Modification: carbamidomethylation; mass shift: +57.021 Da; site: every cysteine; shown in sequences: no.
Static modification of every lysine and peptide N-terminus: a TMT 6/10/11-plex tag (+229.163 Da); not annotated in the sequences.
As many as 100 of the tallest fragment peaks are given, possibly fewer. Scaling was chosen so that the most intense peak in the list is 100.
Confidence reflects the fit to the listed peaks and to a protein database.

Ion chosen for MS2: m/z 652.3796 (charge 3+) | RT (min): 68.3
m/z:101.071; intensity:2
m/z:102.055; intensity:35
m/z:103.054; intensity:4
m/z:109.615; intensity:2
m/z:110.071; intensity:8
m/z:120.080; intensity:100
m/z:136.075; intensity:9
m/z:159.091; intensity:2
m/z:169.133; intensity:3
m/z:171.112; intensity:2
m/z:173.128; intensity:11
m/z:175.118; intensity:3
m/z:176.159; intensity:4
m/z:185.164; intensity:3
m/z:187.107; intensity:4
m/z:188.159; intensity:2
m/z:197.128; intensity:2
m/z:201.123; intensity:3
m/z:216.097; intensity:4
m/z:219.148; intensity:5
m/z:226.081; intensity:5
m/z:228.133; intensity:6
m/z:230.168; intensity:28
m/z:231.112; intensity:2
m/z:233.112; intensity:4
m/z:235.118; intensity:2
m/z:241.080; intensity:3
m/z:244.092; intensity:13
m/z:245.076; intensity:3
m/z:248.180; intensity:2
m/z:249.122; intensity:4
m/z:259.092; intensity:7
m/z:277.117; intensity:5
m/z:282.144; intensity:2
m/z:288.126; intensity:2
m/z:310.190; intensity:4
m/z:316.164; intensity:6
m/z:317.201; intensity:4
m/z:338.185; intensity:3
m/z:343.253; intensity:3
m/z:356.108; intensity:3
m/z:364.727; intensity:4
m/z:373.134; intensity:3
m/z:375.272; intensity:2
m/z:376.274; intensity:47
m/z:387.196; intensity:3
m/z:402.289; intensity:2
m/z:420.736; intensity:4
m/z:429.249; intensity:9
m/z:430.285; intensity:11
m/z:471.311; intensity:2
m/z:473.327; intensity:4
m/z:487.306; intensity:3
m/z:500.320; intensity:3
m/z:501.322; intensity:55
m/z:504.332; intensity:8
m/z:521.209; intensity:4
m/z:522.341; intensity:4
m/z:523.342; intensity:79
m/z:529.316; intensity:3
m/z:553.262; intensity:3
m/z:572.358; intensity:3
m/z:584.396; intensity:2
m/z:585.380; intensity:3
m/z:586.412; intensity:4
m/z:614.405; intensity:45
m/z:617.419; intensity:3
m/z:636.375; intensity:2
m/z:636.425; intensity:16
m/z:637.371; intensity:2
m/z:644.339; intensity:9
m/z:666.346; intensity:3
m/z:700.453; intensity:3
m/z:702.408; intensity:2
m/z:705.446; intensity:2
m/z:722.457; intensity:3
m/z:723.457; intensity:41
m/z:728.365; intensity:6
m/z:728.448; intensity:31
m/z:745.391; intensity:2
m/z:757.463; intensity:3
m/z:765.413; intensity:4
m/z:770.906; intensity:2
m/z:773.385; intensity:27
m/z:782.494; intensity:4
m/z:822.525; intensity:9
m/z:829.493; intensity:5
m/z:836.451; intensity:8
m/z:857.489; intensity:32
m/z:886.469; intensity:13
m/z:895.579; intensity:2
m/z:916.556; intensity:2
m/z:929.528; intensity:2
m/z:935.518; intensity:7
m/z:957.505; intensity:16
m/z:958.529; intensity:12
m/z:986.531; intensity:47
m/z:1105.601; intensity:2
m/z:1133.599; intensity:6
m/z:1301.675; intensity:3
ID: SLAINEEFVSIFK (99%)
Elemental formula: C86[13C]8H149N17[15N]2O25
Mass error: -0.6 ppm
Backbone bonds with an ion: 12 of 12
Protein match: Conserved oligomeric Golgi complex subunit 6 (COG6, Q9Y2V7)
Residues: 83-95
Protein's organism: Homo sapiens
Assigned peaks:
376.274	y1
523.342	y2
636.425	y3
723.457	y4
822.525	y5
317.201	b1
430.285	b2
501.322	b3
614.405	b4
728.448	b5
857.489	b6
986.531	b7
1133.599	b8
705.446	y4-H2O
402.289	a2
473.327	a3
586.412	a4
700.453	a5
829.493	a6
1105.601	a8
173.128	int. SI-CO
187.107	int. VS
201.123	int. SI
216.097	int. NE-CO
226.081	int. NE-H2O
228.133	int. IN
241.080	int. EE-H2O
244.092	int. NE
249.122	int. EF-CO
259.092	int. EE
277.117	int. EF
373.134	int. NEE
102.055	imm E
120.080	imm F
230.168	tag ion

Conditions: Sample species: Homo sapiens. The sample: strain: A549; material: cells; time: 3 days after transfection; medium: DMEM with 10% fetal calf serum; mixed conditions: siControl and siKMT9alpha knock-down, 4 replicates each. Digestion protease: trypsin. For these measurements the instrument was Q Exactive and fragmentation was done by HCD.